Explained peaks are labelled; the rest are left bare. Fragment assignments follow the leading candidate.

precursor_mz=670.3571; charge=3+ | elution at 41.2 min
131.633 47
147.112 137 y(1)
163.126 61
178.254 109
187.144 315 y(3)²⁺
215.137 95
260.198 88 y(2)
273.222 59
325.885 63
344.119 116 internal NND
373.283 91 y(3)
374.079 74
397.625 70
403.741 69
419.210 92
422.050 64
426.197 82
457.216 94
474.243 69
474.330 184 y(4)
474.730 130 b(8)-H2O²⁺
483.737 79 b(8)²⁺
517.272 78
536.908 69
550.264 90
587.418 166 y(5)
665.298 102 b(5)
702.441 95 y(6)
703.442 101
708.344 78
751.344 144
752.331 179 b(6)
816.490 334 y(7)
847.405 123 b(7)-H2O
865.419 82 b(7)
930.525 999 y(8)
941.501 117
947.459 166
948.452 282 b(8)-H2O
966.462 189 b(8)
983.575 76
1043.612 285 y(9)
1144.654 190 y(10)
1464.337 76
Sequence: NSK[Carboxymethyl]YNSLTINNDITLLK, probability 70%
Measured neutral mass: 2008.049 Da

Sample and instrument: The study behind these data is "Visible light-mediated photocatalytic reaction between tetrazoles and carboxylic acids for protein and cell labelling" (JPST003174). Digest: trypsin. Fragmented using HCD.